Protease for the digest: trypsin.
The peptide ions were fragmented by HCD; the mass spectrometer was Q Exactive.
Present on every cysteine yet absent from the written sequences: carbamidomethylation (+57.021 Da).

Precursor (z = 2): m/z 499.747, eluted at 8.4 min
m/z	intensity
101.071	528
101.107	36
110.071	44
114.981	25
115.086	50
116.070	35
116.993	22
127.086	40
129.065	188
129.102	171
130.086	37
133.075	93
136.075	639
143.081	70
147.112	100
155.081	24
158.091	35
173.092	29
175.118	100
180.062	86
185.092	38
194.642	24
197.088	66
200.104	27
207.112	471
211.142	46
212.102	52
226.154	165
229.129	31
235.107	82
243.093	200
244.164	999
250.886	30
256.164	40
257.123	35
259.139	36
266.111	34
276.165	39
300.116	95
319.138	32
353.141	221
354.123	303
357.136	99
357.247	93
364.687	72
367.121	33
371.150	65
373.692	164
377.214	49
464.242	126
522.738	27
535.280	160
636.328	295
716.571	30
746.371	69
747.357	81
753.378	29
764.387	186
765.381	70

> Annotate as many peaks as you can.
101.07  Q immonium
136.08  Y immonium
158.09  y1-NH3+
175.12  y1+
207.11  a2+
235.11  b2+
259.14  y2-NH3+
276.17  y2+
373.69  y7-H2O++
377.21  y3+
464.24  y4+
535.28  y5+
636.33  y6+
746.37  y7-H2O+
747.36  y7-NH3+
764.39  y7+

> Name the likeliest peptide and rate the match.
AYQTASTTR [99%]

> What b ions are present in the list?
b2.

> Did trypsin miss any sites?
None.